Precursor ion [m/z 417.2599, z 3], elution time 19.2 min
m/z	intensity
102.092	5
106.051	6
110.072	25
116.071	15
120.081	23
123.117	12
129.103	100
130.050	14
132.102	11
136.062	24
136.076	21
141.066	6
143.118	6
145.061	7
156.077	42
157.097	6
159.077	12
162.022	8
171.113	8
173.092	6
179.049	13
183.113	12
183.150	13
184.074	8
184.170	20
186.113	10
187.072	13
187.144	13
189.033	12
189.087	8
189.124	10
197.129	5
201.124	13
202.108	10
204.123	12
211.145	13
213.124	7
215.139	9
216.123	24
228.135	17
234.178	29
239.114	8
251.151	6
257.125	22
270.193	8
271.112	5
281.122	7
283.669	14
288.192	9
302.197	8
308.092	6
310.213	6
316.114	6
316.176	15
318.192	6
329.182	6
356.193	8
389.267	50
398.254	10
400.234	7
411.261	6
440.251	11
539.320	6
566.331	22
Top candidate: KTLNVKPLVTH
Certainty: strong, 90%
PTMs: none | Molecular formula: C57H100N16O15 | Theoretical neutral mass: 1248.7554 Da | Precursor mass error: +2.0 ppm | Intensity explained: 20% | Bonds covered: 4 of 10 | Organism: Mus musculus | Measured neutral mass: 1248.758 Da
Interpreted peaks:
y1: 156.077
y2: 257.125
y3: 356.193
y5: 566.331
y5++: 283.669
y2-H2O: 239.114
b2-NH3: 213.124
b4-NH3: 440.251
b5-NH3: 539.320
prec-H2O+++: 411.261
imm H: 110.072

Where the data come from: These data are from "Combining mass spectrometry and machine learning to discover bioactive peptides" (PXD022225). Organism: Mus musculus. The experiment did not involve protease digestion of the sample. Frag. method: HCD.